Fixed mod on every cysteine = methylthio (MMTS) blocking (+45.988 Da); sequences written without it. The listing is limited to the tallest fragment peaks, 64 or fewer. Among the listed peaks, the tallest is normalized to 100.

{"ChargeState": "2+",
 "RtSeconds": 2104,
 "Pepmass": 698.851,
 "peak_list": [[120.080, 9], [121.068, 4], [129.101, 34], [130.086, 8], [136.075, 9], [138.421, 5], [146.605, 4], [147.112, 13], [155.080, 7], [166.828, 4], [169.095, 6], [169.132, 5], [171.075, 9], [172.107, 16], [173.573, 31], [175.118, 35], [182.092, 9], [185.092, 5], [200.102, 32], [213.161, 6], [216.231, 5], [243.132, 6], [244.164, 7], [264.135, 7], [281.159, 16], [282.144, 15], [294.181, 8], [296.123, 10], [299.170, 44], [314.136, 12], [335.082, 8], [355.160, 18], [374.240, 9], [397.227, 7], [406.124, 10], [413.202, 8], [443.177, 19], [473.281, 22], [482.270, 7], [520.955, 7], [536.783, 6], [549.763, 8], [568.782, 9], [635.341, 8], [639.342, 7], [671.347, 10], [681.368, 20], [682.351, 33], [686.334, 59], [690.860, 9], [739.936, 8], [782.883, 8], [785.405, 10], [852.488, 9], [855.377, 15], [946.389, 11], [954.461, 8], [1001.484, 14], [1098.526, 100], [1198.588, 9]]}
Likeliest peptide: QAVPSEVPSEEPK - 99%
Modified residues: none; Molecular formula: C60H97N15O23; Cleavages seen: 6 of 12; Protein match: Eukaryotic translation initiation factor 2A (Eif2a, Q8BJW6); Residues: 429-441; Observed mass: 1395.687 Da; Specificity: one end was not made by the enzyme
Fragment matches: 129.101 -> y1-H2O, 130.086 -> y1-NH3, 147.112 -> y1, 172.107 -> a2, 182.092 -> b2-H2O, 185.092 -> int PS, 200.102 -> b2, 244.164 -> y2, 281.159 -> b3-H2O, 282.144 -> b3-NH3, 299.170 -> b3, 413.202 -> int VPSE, 443.177 -> int PSEE, 549.763 -> y10++, 686.334 -> y6, 785.405 -> y7, 1098.526 -> y10

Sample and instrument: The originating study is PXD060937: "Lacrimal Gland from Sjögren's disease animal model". Sample organism: Mus musculus. Recorded for this sample: material: lacrimal gland; strain: BALB/c; health: healthy control; time: 38 weeks of age; extract: urea lysate, S-Trap tryptic digest. The protease here was trypsin. Instrument: Orbitrap Fusion ETD (fragmentation by HCD).